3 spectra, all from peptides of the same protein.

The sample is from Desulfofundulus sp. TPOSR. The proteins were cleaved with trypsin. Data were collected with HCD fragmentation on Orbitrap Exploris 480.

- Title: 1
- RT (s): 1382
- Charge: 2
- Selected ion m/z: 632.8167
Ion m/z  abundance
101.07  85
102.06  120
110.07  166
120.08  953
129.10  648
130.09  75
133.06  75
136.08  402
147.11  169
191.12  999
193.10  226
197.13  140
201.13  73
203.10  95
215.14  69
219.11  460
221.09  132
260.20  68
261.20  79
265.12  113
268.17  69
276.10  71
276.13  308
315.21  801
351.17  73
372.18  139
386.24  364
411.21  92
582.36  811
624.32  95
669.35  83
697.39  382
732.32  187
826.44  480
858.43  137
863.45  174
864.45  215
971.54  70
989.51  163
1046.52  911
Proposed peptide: AFGYEDPVAPAK (confidence 0.99)
Explained peaks: 191.12 (a2), 120.08 (immonium F), 1046.52 (y10), 582.36 (y6), 315.21 (y3), 129.10 (y1-H2O), 826.44 (y8), 219.11 (b2), 136.08 (immonium Y), 697.39 (y7), 386.24 (y4), 276.13 (b3), 193.10 (int. GY-CO), 147.11 (y1), 989.51 (y9), 197.13 (int. PV), 221.09 (int. GY), 102.06 (immonium E), 130.09 (y1-NH3), 201.13 (y2-NH3)

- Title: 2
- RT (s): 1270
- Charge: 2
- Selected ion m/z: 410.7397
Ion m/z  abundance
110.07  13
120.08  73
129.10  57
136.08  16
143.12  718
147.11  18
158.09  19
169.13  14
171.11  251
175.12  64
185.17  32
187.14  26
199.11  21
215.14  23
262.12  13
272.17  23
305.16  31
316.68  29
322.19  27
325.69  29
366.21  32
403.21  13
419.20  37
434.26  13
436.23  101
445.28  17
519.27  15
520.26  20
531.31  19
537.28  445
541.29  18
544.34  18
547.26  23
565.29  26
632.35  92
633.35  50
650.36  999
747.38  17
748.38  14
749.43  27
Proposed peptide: AVLTNFR (confidence 0.99)
Explained peaks: 650.36 (y5), 143.12 (a2), 537.28 (y4), 171.11 (b2), 436.23 (y3), 632.35 (y5-H2O), 120.08 (immonium F), 175.12 (y1), 419.20 (y3-NH3), 366.21 (y6-H2O++), 305.16 (y2-NH3), 316.68 (y5-H2O++), 325.69 (y5++), 322.19 (y2), 749.43 (y6), 187.14 (int. LT-CO), 215.14 (int. LT), 520.26 (y4-NH3), 158.09 (y1-NH3), 519.27 (y4-H2O), 262.12 (int. NF)

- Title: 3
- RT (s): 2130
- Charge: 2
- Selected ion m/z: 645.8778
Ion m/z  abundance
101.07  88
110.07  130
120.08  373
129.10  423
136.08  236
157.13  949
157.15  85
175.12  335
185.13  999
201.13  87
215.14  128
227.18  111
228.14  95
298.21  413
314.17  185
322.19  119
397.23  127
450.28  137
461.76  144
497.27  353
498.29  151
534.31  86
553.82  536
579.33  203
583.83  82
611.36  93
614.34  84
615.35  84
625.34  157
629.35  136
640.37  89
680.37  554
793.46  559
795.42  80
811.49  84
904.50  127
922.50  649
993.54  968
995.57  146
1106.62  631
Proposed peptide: AILAELTEKFR (confidence 0.99)
Explained peaks: 185.13 (b2), 993.54 (y8), 157.13 (a2), 922.50 (y7), 1106.62 (y9), 793.46 (y6), 680.37 (y5), 553.82 (y9++), 298.21 (b3), 120.08 (immonium F), 497.27 (y8++), 175.12 (y1), 579.33 (y4), 314.17 (int. LAE), 498.29 (b5), 461.76 (y7++), 450.28 (y3), 215.14 (int. LT), 904.50 (y7-H2O), 397.23 (y6++), 322.19 (y2), 227.18 (int. IL)

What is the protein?
Large ribosomal subunit protein uL10 (rplJ, A0A1M6LZF4, Desulfofundulus thermosubterraneus).

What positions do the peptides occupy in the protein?
AILAELTEKFR (9-19), AVLTNFR (24-30), AFGYEDPVAPAK (82-93).

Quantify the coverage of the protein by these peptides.
Covered residues: 30/177 (17%).